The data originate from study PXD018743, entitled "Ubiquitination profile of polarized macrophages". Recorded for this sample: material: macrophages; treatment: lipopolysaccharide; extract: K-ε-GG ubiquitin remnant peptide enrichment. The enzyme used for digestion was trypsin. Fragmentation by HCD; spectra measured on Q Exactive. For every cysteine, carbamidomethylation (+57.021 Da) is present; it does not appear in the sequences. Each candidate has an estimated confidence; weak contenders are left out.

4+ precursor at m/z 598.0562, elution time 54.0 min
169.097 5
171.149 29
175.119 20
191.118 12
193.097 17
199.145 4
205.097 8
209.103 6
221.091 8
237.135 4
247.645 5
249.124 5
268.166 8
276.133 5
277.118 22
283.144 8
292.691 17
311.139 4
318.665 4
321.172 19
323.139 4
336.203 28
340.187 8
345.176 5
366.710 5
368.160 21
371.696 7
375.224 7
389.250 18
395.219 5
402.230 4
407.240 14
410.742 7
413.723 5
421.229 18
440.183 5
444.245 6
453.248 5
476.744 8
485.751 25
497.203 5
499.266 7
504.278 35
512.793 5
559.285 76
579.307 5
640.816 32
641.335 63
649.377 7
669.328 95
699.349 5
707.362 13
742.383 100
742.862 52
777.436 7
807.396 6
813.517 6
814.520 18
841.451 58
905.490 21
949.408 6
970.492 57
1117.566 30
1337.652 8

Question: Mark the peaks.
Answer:
175.119,y(1)
389.250,y(3)
504.278,y(4)
641.335,y(5)
321.172,y(5) 2+
742.383,y(6)
371.696,y(6) 2+
841.451,y(7)
421.229,y(7) 2+
970.492,y(8)
485.751,y(8) 2+
1117.566,y(9)
559.285,y(9) 2+
640.816,y(10) 2+
1337.652,y(11)
669.328,y(11) 2+
742.862,y(12) 2+
199.145,b(2)
336.203,b(3)
407.240,b(4)
649.377,b(5)
777.436,b(7)
905.490,b(9)
453.248,b(9) 2+
476.744,y(8)-H2O 2+
444.245,b(9)-H2O 2+
171.149,a(2)
193.097,int(GY-CO)
205.097,int(FG)
209.103,int(HA)
221.091,int(GY)
237.135,int(VH)
249.124,int(FE-CO)
276.133,int(GAF)
277.118,int(FE)
283.144,int(YF-CO)
311.139,int(YF)
368.160,int(FGY)
440.183,int(YFE)
497.203,int(GYFE)

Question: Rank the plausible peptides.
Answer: VVHAK[+114.0429]GAGAFGYFEVTHDITR (confidence 99%)

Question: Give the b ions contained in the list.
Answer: b2, b3, b4, b5, b7 and b9.

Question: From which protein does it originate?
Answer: Catalase (Cat, P24270), residues 73 to 93; number of other genes with the same peptide: 1.

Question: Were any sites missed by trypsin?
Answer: Count: 0.

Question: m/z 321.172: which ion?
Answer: The peak at m/z 321.172 belongs to y(5) 2+, i.e. the last 5 residues (HDITR), charge 2+.